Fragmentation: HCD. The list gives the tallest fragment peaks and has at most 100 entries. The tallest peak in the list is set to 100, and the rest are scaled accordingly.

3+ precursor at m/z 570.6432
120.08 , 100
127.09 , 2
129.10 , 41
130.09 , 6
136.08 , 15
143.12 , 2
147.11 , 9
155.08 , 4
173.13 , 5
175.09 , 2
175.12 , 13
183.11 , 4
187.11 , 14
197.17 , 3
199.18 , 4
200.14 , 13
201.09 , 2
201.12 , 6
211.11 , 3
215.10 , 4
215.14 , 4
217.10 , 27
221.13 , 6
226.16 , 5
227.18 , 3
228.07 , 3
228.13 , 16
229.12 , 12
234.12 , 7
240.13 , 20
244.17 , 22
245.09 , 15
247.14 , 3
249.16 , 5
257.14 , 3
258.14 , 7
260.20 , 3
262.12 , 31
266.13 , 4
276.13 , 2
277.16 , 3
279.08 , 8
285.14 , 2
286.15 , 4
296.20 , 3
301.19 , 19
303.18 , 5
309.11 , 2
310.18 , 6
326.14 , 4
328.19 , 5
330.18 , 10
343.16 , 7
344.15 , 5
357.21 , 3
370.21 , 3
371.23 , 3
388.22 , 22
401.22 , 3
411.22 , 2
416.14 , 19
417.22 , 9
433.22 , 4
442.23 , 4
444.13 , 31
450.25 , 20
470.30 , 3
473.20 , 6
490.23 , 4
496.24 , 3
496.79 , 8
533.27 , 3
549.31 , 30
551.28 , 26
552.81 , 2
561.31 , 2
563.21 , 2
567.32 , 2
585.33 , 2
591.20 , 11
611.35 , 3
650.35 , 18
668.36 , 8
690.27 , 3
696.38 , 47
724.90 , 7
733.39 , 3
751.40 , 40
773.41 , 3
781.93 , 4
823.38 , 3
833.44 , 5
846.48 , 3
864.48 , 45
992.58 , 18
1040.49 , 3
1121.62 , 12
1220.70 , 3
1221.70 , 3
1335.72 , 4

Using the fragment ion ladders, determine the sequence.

The neutral mass is 1708.908 Da for the 3+ precursor at m/z 570.6432.

y series | from C-terminus | start H2O + H+ (19.018):
y1 147.11: +128.09 = K
y2 244.17: +97.06 = P
y3 301.19: +57.02 = G
y4 388.22: +87.03 = S
y5 551.28: +163.06 = Y
y6 650.35: +99.07 = V
y7 751.40: +101.05 = T
y8 864.48: +113.08 = L/I
y9 992.58: +128.10 = K
y10 1121.62: +129.04 = E
y11 1220.70: +99.08 = V
y12 1335.72: +115.02 = D
Gap from the last y ion to MH+: 374.20 = unidentified residues

b series read N-terminus first; origin at a proton (1.007):
b2 262.12: +261.11 = possibly F + N
b4 490.23: +228.11 = possibly D + L/I, or E + V, or M + P

Joining the ladders at b 262.12 and y 1335.72: 113.08 = L/I

What the steps support is (261.11 Da)LDVEKLTVYSGPK; they leave the rest open. Each L may be isoleucine.

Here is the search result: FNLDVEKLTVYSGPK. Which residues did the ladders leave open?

Gap 261.11 -> FN (261.111)
Peptide mass: 1708.904 Da (calculated).

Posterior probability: 0.99
Peak identities: 120.08 imm(F), 127.09 int(GP-CO), 129.10 y_1-H2O+, 130.09 y_1-NH3+, 136.08 imm(Y), 147.11 y_1+, 155.08 int(GP), 173.13 int(TV-CO), 183.11 int(TV-H2O), 187.11 int(DV-CO), 200.14 int(NL-CO), 201.12 int(TV), 215.10 int(DV), 215.14 int(LT), 226.16 y_2-H2O+, 228.13 int(NL), 229.12 int(LD), 234.12 a_2+, 240.13 int(EK-H2O), 244.17 y_2+, 245.09 b_2-NH3+, 258.14 int(EK), 262.12 b_2+, 301.19 y_3+, 326.14 int(DVE-H2O), 328.19 int(LDV), 343.16 int(NLD), 344.15 int(DVE), 357.21 int(VEK), 370.21 y_4-H2O+, 371.23 int(EKL), 388.22 y_4+, 442.23 int(NLDV), 470.30 int(VEKL), 473.20 b_4-NH3+, 490.23 b_4+, 496.79 y_9++, 533.27 y_5-H2O+, 551.28 y_5+, 561.31 y_10++, 650.35 y_6+, 668.36 y_12++, 724.90 y_13++, 733.39 y_7-H2O+, 751.40 y_7+, 781.93 y_14++, 846.48 y_8-H2O+, 864.48 y_8+, 992.58 y_9+, 1121.62 y_10+, 1220.70 y_11+, 1221.70 y_11+ 13C, 1335.72 y_12+